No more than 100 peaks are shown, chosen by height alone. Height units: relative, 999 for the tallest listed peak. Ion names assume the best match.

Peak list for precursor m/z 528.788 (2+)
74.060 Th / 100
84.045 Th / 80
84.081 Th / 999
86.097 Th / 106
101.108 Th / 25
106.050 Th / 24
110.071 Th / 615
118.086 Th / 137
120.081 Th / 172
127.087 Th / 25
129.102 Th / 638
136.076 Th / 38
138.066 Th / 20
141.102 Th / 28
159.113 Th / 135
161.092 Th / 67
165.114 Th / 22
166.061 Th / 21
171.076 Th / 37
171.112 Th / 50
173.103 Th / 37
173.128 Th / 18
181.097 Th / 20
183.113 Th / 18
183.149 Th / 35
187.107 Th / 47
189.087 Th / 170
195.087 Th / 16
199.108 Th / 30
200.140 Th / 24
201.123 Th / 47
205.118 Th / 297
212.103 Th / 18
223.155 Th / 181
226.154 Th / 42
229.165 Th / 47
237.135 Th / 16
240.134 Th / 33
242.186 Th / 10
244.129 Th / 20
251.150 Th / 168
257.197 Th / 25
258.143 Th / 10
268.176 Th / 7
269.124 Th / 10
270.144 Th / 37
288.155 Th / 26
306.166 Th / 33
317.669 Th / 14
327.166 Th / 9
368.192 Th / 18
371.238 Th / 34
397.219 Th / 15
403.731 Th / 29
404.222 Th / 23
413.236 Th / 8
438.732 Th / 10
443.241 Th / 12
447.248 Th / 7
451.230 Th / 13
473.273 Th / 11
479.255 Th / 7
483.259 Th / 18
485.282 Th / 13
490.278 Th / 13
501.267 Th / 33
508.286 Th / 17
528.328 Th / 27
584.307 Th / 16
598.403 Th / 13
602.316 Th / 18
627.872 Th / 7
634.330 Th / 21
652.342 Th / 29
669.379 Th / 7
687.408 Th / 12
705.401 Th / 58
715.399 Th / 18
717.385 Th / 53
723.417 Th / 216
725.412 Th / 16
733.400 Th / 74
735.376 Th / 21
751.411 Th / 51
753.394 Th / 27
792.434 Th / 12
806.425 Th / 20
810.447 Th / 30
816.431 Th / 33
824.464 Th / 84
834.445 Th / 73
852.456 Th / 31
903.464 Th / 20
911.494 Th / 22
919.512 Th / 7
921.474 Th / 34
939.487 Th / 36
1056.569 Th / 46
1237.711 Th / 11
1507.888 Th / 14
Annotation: 74.060 -> immonium T, 84.045 -> immonium E-H2O, 84.081 -> immonium K-NH3, 86.097 -> immonium L/I, 101.108 -> immonium K, 110.071 -> immonium H, 118.086 -> y_1, 187.107 -> y_2-H2O, 205.118 -> y_2, 223.155 -> a_2, 244.129 -> internal GSV, 251.150 -> b_2, 288.155 -> y_3-H2O, 306.166 -> y_3, 317.669 -> b_6-H2O 2+, 490.278 -> b_4-H2O, 508.286 -> b_4, 634.330 -> b_6-H2O, 652.342 -> b_6, 723.417 -> a_7, 733.400 -> b_7-H2O, 751.411 -> b_7, 806.425 -> y_8, 824.464 -> a_8, 834.445 -> b_8-H2O, 852.456 -> b_8, 911.494 -> a_9, 919.512 -> y_9, 921.474 -> b_9-H2O, 939.487 -> b_9, 1056.569 -> precursor
Sequence: HLKEGSVTSV
Assignment confidence: 0.99
Mods: none | Calculated mass: 1055.5611 Da | Intensity explained: 58% | Bonds covered: 7 of 9 | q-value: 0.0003 | Protein: Aminoacylase-1 (ACY1, Q03154) | Position in protein: 242-251 | Residues whose order the peaks leave open: K3-E4, G5-S6

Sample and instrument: The origin of the sample is Homo sapiens. Protease: none. Instrument: Q Exactive.